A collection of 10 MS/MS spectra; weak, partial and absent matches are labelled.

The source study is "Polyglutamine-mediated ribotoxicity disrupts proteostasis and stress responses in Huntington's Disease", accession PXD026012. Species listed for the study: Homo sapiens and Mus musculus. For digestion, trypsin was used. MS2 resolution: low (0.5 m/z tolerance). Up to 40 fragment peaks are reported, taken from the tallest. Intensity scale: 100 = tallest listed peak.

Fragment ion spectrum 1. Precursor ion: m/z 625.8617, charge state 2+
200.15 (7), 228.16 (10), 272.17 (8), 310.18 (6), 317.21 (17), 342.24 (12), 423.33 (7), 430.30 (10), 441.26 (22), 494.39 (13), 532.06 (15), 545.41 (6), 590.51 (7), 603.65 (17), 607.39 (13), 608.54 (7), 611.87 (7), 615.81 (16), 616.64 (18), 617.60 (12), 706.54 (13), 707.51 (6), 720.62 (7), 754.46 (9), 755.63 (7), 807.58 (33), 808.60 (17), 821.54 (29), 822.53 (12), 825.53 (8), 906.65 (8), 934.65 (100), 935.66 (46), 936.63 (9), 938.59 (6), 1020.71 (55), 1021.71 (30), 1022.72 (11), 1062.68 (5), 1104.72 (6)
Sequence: (+57.02)-MKLDYILGLK (good)
Calculated mass: 1249.7104 Da
Intensity explained: 42%
Marked peaks: y(8) (934.65) | y(8) iso1 (935.66) | y(7) (821.54) | b(2) or y(3) (317.21) | y(9)^2 (532.06) | y(6) (706.54) | y(7) iso1 (822.53) | b(3) or y(4) (430.30) | y(5)^2 (272.17) | y(6) iso1 (707.51) | b(9) (1104.72) | b(4) (545.41) | y(9) (1062.68)

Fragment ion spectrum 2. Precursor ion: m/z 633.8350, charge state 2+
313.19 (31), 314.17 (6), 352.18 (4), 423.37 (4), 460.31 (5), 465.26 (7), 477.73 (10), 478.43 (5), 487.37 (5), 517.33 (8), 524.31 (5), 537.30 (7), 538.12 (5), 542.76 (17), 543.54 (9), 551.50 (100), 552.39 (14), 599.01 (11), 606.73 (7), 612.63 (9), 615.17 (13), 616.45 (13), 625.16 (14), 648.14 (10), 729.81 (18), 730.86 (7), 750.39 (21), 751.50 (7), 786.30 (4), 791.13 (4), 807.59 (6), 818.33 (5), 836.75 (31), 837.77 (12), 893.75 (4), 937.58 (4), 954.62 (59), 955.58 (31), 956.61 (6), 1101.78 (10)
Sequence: no peptide assigned

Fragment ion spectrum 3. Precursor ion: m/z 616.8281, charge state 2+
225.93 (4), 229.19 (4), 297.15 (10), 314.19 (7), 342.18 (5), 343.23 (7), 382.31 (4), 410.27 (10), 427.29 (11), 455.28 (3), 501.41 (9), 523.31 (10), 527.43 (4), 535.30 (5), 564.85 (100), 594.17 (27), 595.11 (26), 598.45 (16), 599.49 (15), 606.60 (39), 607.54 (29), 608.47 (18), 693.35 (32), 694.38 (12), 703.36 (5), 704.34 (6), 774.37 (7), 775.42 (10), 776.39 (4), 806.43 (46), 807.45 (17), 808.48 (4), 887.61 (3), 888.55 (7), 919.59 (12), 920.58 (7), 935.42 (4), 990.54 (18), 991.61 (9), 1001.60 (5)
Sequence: (+43.01)-KAAIISAEGDSK (tentative); alternatively K(+43.01)AAIISAEGDSK (tentative)
The peaks do not settle the modification site.
Marked peaks for the leading candidate: y(8) (806.43) | y(7) (693.35) | y(10) (990.54) | y(8) iso1 (807.45) | y(9) (919.59) | y(7) iso1 (694.38) | b(4) (427.29) | b(5)-NH3 (523.31) | b(4)-NH3 (410.27) | b(3)-NH3 (297.15) | y(10) iso1 (991.61) | y(9) iso1 (920.58) | b(3) (314.19) | y(5) (535.30)

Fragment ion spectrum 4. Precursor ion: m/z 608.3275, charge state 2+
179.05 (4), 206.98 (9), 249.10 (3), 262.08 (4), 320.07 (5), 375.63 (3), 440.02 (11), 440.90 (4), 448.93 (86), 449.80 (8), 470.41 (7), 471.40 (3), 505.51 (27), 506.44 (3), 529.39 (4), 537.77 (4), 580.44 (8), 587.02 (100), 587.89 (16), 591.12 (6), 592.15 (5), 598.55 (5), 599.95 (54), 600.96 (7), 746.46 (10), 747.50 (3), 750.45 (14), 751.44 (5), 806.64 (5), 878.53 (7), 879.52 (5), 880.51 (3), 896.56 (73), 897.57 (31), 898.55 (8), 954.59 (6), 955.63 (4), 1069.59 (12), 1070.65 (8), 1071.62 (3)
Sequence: (+43.01)-YIPNRGPLDK (good)
Calculated mass: 1214.6408 Da
Intensity explained: 50%
Marked peaks: y(8)^2 (448.93) | y(8) (896.56) | y(8) iso1 (897.57) | y(9)^2 (505.51) | b(9) (1069.59) | y(8)-H2O^2 (440.02) | b(1) (206.98) | b(9) iso1 (1070.65) | y(8)-H2O (878.53) | b(8) (954.59) | b(2) (320.07) | a(1) (179.05) | y(2) (262.08) | b(8) iso1 (955.63) | y(5) (529.39)

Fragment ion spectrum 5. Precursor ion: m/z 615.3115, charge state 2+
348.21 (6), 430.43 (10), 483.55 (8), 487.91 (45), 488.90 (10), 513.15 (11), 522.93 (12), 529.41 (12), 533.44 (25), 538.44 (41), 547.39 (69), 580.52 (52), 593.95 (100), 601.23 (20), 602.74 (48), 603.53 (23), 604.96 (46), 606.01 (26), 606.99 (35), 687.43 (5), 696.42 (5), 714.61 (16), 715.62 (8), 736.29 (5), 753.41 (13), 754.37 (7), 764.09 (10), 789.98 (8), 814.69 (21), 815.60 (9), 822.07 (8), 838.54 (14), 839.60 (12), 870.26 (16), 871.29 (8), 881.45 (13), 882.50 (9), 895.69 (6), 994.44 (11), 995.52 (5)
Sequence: (+43.01)-AAYKEYISNK (speculative)
Marked peaks: y(6) (753.41) | y(7) (881.45) | y(8)^2 (522.93) | y(6) iso1 (754.37) | y(3) (348.21) | y(6)-NH3 (736.29)

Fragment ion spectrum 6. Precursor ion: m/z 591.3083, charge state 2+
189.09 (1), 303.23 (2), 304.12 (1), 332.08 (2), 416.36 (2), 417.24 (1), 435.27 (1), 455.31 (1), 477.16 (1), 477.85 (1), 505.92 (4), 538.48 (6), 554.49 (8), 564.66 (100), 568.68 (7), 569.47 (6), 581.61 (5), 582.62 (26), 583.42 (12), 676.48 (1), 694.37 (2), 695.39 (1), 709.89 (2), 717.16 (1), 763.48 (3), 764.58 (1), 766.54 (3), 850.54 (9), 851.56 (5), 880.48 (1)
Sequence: (+57.02)-NC(+57.02)SSFLIKR (good)
Calculated mass: 1180.6023 Da
Intensity explained: 25%
Marked peaks: precursor-H2O^2 (582.62) | y(7) (850.54) | y(7) iso1 (851.56) | y(8)^2 (505.92) | y(6) (763.48) | b(2) (332.08) | y(2) (303.23) | y(3) (416.36) | y(6) iso1 (764.58)

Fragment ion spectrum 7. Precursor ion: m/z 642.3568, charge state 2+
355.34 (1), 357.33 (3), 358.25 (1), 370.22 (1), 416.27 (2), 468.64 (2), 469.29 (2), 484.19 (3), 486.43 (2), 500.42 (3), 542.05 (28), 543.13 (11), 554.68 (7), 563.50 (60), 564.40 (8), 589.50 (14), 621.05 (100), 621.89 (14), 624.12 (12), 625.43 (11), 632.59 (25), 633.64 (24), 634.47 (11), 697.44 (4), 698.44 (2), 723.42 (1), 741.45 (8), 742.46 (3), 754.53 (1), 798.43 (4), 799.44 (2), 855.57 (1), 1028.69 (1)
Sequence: SAPGGGSKVPQKK(+43.01) (tentative); alternatively SAPGGGSKVPQK(+43.01)K (speculative)
The peaks do not settle the modification site.
Source protein: Nucleophosmin (NPM1, P06748)
Marked peaks for the leading candidate: y(11)^2 (563.50) | y(5)-NH3 or b(8)-NH3 (625.43) | b(9) (741.45) | b(9) iso1 (742.46) | b(5) (370.22) | b(9)-H2O (723.42)

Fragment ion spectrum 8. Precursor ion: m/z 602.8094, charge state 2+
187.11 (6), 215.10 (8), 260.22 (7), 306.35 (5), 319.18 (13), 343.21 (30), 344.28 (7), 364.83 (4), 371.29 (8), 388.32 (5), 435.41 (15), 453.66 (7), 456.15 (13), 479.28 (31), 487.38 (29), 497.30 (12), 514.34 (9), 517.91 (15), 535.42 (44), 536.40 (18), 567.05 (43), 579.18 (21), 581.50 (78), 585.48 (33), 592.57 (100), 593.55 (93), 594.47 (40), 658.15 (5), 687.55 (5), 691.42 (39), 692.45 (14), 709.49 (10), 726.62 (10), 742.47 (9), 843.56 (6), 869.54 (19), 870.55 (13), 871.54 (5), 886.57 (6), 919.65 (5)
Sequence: GLDGK(+43.01)VIC(+57.02)GSR (good)
Calculated mass: 1203.6030 Da
Intensity explained: 39%
Marked peaks: y(5) (592.57) | y(6) (691.42) | y(4) (479.28) | b(4) (343.21) | b(8)-NH3 (869.54) | y(9)^2 (517.91) | y(6) iso1 (692.45) | y(3) (319.18) | b(8)-NH3 iso1 (870.55) | b(5)-NH3 (497.30) | b(7) (726.62) | b(7)-NH3 (709.49) | b(5) (514.34) | b(8) (886.57) | y(8) (919.65)

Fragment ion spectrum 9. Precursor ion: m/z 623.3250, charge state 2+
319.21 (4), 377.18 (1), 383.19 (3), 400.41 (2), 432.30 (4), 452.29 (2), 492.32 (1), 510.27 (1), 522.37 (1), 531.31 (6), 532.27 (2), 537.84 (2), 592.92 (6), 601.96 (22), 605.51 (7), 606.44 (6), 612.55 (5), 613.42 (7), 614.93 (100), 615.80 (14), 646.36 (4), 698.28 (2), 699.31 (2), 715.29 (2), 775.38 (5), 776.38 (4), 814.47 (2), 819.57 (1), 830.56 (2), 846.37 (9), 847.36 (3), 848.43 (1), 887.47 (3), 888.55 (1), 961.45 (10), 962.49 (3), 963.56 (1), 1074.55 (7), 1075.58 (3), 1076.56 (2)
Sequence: (+43.01)-KLDAEDVIGSR (fair); alternatively K(+43.01)LDAEDVIGSR (speculative)
The peaks do not settle the modification site.
Source protein: Proliferation marker protein Ki-67 (MKI67, P46013)
Marked peaks for the leading candidate: y(9) (961.45) | y(8) (846.37) | y(10) (1074.55) | y(5) (531.31) | y(7) (775.38) | y(3) (319.21) | y(6) (646.36) | y(4) (432.30) | y(10) iso1 (1075.58) | b(3)-NH3 (383.19) | y(8) iso1 (847.36) | y(9) iso1 (962.49) | y(10)^2 (537.84) | b(3) (400.41) | b(6) (715.29) | y(5) iso1 (532.27)

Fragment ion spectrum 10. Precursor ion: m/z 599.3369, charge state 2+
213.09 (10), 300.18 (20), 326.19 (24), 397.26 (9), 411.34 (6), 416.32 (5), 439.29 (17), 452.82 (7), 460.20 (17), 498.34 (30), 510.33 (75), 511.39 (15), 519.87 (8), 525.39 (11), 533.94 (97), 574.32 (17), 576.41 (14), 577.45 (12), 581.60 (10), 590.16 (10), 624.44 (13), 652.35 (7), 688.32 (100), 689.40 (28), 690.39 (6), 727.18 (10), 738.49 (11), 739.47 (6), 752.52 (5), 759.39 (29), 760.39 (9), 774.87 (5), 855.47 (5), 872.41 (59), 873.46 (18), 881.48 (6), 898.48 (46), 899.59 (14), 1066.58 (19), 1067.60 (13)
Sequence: LVILANNC(+57.02)PAL (firm)
Calculated mass: 1196.6587 Da
Intensity explained: 71%
Termini: one end was not made by the enzyme
Marked peaks: y(6) (688.32) | b(5) (510.33) | y(8) (872.41) | b(8) (898.48) | y(7) (759.39) | y(6) iso1 (689.40) | b(3) (326.19) | y(3) (300.18) | b(10) (1066.58) | y(8) iso1 (873.46) | y(4) (460.20) | b(4) (439.29) | y(5) (574.32) | b(5) iso1 (511.39) | b(8) iso1 (899.59) | b(10) iso1 (1067.60) | b(6) (624.44) | b(7) (738.49) | precursor-H2O^2 (590.16) | b(2) (213.09) | y(7) iso1 (760.39) | b(8)-NH3 (881.48) | b(7) iso1 (739.47) | a(4) (411.34) | y(8)-NH3 (855.47)